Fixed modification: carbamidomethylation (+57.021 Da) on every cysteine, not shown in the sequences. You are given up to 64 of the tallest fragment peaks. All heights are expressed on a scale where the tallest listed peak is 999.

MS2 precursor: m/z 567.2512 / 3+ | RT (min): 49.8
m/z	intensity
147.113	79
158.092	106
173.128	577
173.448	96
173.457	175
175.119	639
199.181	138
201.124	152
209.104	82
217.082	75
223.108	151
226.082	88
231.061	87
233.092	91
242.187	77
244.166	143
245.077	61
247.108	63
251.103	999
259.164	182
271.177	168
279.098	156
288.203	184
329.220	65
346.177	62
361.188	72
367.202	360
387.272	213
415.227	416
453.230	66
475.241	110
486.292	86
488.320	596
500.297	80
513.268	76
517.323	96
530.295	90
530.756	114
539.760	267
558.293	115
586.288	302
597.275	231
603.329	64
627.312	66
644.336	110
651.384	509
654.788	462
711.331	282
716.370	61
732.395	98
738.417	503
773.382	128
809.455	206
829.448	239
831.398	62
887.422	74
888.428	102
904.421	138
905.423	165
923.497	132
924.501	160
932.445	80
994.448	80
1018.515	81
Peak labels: [(251.103, "a2"), (175.119, "y1"), (654.788, "y11^2"), (367.202, "y6^2"), (711.331, "y12^2"), (539.760, "y9^2"), (597.275, "y10^2"), (259.164, "y4^2"), (279.098, "b2"), (530.756, "y9-H2O^2"), (475.241, "y8^2"), (158.092, "y1-NH3"), (517.323, "y4"), (500.297, "y4-NH3"), (932.445, "y8-NH3"), (831.398, "y7-NH3"), (716.370, "y6-NH3")]
Match: DYIDDETDTDSVRR (confidence 99%)
Mods: none
Monoisotopic mass: 1698.7333 Da
Mass error: -0.9 ppm
Intensity explained: 36%
Cleavages seen: 8 of 13
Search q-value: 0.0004
Source protein: DNA integrity scanning protein DisA (disA, Q8RGW9)
Residues: 235-248
Species: Fusobacterium nucleatum
Neutral mass: 1698.732 Da
Likely also present: KLSSNNENASYTVLR (3+), giving b2 242.187, y2 288.203, b3 329.220, y3 387.272, y4 488.320, b5 530.295, b6 644.336, y5 651.384, y6 738.417, b7 773.382, y7 809.455, b8 887.422, y8 923.497

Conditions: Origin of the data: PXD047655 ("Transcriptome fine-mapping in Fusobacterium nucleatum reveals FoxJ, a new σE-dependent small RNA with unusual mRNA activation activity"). Sample origin: Fusobacterium nucleatum subsp. nucleatum ATCC 23726. Sample conditions: strain: ATCC 23726; material: cells; genome: NZ_CP028109.1. Protein cleavage by trypsin. Instrument: Orbitrap Fusion, HCD.